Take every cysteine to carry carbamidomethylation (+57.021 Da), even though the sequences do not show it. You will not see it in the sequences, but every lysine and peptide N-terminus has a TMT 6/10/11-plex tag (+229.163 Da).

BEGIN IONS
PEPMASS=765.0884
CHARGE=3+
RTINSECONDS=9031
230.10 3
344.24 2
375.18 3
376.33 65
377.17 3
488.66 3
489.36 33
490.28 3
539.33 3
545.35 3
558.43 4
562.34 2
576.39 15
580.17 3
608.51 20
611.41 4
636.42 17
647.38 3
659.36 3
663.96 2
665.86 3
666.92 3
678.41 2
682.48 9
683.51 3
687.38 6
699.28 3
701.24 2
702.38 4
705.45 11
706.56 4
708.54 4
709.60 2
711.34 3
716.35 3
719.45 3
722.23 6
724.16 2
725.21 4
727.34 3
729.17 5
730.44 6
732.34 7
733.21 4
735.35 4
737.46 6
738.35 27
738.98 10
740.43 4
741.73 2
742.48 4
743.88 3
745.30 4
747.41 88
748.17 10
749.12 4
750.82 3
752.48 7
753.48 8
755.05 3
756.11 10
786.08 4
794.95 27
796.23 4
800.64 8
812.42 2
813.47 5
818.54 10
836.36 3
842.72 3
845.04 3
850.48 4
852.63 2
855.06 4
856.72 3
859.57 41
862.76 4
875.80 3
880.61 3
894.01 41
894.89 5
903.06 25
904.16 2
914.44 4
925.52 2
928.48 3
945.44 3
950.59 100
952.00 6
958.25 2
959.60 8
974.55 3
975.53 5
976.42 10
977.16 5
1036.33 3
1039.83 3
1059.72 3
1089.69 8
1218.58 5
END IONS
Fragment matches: 376.33 y1, 489.36 y2, 576.39 y3, 705.45 y4, 818.54 y5, 659.36 y9^2, 975.53 y14^2, 344.24 b1, 682.48 b4, 813.47 b5, 976.42 b6, 1089.69 b7, 1218.58 b8, 738.35 b10^2, 794.95 b11^2, 859.57 b12^2, 903.06 b13^2, 959.60 b14^2, 558.43 y3-18, 894.01 b13-18^2, 950.59 b14-18^2, 377.17 y1+i, 490.28 y2+i, 683.51 b4+i, 706.56 y4+i
Call: NPQIMYLEQELESLK
Reliability: very strong
Modifications: only the fixed ones; Error: -0.3 ppm; Cleavages seen: 11 of 14; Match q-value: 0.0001; Taxon: Homo sapiens; Observed mass: 2292.243 Da

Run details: Sample species: Homo sapiens. Sample conditions: fraction: 5. Enzymatic digestion was performed using trypsin. Fragmentation by CID; spectra measured on Orbitrap Fusion Lumos. Low-resolution MS/MS; allow 0.5 m/z on fragment masses.